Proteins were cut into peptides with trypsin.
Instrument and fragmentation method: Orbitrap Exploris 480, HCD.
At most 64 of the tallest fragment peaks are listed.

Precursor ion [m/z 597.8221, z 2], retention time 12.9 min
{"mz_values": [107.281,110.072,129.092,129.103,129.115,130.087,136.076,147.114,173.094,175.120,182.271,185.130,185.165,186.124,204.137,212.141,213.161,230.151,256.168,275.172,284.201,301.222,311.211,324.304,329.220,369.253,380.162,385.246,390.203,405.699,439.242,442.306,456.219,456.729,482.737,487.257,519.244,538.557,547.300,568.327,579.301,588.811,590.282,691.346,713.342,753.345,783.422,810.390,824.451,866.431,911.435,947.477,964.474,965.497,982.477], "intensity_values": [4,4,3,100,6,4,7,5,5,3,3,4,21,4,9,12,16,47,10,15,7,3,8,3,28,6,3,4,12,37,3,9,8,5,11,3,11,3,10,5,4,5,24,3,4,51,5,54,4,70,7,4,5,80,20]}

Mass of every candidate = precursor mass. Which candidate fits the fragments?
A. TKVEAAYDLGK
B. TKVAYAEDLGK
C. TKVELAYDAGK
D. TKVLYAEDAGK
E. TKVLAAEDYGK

TKVLYAEDAGK, candidate D. The b and y ion matches total 7 for A, 7 for B, 9 for C, 13 for D and 9 for E.

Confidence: firm
Peak labels: [(129.10, "y1-H2O"), (130.09, "y1-NH3"), (136.08, "imm. Y"), (147.11, "y1"), (185.17, "int. VL-CO"), (186.12, "y2-H2O"), (204.14, "y2"), (212.14, "b2-H2O"), (213.16, "int. VL"), (230.15, "b2"), (275.17, "y3"), (301.22, "a3"), (311.21, "b3-H2O"), (329.22, "b3"), (390.20, "y4"), (442.31, "b4"), (487.26, "b9-H2O(2+)"), (519.24, "y5"), (547.30, "y10(2+)"), (590.28, "y6"), (753.35, "y7"), (866.43, "y8"), (947.48, "y9-H2O"), (965.50, "y9")]